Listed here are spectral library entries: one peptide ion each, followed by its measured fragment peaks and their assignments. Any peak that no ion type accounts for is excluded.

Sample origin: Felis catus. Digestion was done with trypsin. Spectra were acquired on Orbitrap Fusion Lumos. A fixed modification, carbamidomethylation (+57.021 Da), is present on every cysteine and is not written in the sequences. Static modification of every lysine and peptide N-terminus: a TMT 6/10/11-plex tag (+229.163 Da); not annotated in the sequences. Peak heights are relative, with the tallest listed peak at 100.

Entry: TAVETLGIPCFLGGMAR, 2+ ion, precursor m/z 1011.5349
BEGIN PEAKS
m/z 175.119 intensité 53.5 "y1"
m/z 230.170 intensité 79.1 "cleaved tag"
m/z 331.218 intensité 58.2 "b1"
m/z 402.256 intensité 57.5 "b2"
m/z 630.363 intensité 67.1 "b4"
m/z 731.411 intensité 60.2 "b5"
m/z 901.519 intensité 68.0 "b7"
m/z 1008.477 intensité 100.0 "y9"
m/z 1014.596 intensité 41.0 "b8"
m/z 1521.762 intensité 46.4 "y14"
END PEAKS
Probability: 99%

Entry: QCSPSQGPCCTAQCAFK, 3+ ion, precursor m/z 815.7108
BEGIN PEAKS
m/z 133.043 intensité 10.4 "imm C(cam)"
m/z 155.081 intensité 10.3 "internal-GP"
m/z 230.170 intensité 43.0 "cleaved tag"
m/z 315.111 intensité 18.0 "internal-GPC"
m/z 358.227 intensité 15.6 "b1"
m/z 376.275 intensité 67.3 "y1"
m/z 518.260 intensité 17.9 "b2"
m/z 523.344 intensité 59.2 "y2"
m/z 577.296 intensité 18.8 "a3"
m/z 594.380 intensité 57.9 "y3"
m/z 605.291 intensité 45.3 "b3"
m/z 754.410 intensité 82.8 "y4"
m/z 789.375 intensité 34.7 "b5"
m/z 865.442 intensité 29.5 "y5-NH3"
m/z 882.468 intensité 46.3 "y5"
m/z 889.433 intensité 21.9 "a6"
m/z 917.433 intensité 100.0 "b6"
m/z 953.503 intensité 34.3 "y6"
m/z 974.453 intensité 75.5 "b7"
m/z 1054.551 intensité 13.8 "y7"
m/z 1214.589 intensité 14.8 "y8"
m/z 1231.538 intensité 20.3 "b9"
END PEAKS
Probability: 99%

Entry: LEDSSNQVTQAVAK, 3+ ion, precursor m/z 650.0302
BEGIN PEAKS
m/z 101.070 intensité 35.1 "imm Q"
m/z 230.170 intensité 75.5 "cleaved tag"
m/z 376.275 intensité 100.0 "y1"
m/z 430.285 intensité 19.5 "y2-NH3"
m/z 447.312 intensité 88.4 "y2"
m/z 546.380 intensité 63.7 "y3"
m/z 587.321 intensité 21.1 "b3"
m/z 617.416 intensité 50.6 "y4"
m/z 674.355 intensité 25.3 "b4"
m/z 743.379 intensité 23.2 "b5-H2O"
m/z 846.521 intensité 40.6 "y6"
m/z 875.427 intensité 34.0 "b6"
m/z 1003.487 intensité 53.4 "b7"
m/z 1102.557 intensité 19.9 "b8"
END PEAKS
Probability: 99%